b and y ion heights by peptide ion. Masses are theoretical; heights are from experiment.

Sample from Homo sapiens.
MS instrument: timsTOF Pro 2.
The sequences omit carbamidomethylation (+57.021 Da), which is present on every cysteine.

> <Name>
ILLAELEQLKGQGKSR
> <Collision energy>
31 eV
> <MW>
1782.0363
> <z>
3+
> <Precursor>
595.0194
#m/z (Th)	Intensity	label
227.175	35	b2
262.151	14	y2
316.677	11	y6^2+
340.259	15	b3
380.725	30	y7^2+
390.246	7	y3
411.297	2	b4
437.267	16	y8^2+
447.267	31	y4
501.296	32	y9^2+
540.339	5	b5
565.817	41	y10^2+
575.326	26	y5
622.359	39	y11^2+
632.347	100	y6
653.423	4	b6
686.881	48	y12^2+
722.399	83	y13^2+
760.442	44	y7
761.454	7	b14^2+
778.941	92	y14^2+
835.483	35	y15^2+
873.526	15	y8
910.524	2	b8
1001.585	20	y9
1130.628	23	y10
1243.712	17	y11
1372.754	5	y12
1443.791	2	y13
//

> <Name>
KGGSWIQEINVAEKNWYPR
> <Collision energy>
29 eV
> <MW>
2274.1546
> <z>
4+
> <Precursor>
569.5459
#m/z (Th)	Intensity	label
272.172	10	y2
432.230	20	y6^2+
435.235	55	y3
516.257	100	b5
532.270	56	y8^2+
581.804	74	y9^2+
621.314	9	y4
629.341	49	b6
638.825	55	y10^2+
735.357	65	y5
757.399	41	b7
863.452	23	y6
886.442	43	b8
992.495	31	y7
999.526	10	b9
1063.532	44	y8
//

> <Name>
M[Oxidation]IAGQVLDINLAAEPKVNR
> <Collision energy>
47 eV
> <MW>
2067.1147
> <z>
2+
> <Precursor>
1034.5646
#m/z (Th)	Intensity	label
389.185	77	b4
517.244	62	b5
613.378	70	y5
616.312	100	b6
729.396	15	b7
742.421	43	y6
813.458	16	y7
884.495	16	y8
957.507	30	b9
997.579	64	y9
1111.622	35	y10
1224.706	30	y11
1339.733	34	y12
1452.817	50	y13
1455.751	15	b14
//